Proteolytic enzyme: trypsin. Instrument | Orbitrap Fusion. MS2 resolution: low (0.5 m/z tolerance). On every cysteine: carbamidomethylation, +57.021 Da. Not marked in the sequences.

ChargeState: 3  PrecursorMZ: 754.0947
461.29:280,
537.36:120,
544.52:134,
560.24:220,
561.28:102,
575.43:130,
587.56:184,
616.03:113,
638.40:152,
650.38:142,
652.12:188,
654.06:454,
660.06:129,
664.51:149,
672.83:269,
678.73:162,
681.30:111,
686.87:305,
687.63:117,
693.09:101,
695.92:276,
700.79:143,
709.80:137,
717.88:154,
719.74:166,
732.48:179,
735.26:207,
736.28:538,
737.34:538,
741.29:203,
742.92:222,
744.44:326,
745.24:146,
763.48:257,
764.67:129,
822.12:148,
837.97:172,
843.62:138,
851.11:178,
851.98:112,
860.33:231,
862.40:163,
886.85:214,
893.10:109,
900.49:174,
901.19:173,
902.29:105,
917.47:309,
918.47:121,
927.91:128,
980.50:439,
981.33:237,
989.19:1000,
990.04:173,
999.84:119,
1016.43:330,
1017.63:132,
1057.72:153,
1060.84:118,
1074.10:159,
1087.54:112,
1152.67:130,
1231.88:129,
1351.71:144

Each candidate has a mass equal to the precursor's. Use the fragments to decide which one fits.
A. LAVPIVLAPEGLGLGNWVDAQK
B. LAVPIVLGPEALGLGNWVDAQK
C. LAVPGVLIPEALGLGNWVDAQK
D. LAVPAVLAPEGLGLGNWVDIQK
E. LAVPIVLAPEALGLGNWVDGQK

Answer: C

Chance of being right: 99%
Ions assigned:
461.29	y4
537.36	b6
560.24	y5
561.28	y5 M+1
587.56	b12++
616.03	b13++
650.38	b7
700.79	y13++ or b15++
763.48	b8
764.67	b8 M+1
851.11	b17++
860.33	y7
862.40	y16++
900.49	b18++ or y8-NH3
917.47	y8
918.47	y8 M+1
989.19	y19++
1057.72	b21++
1074.10	y21++
1087.54	y10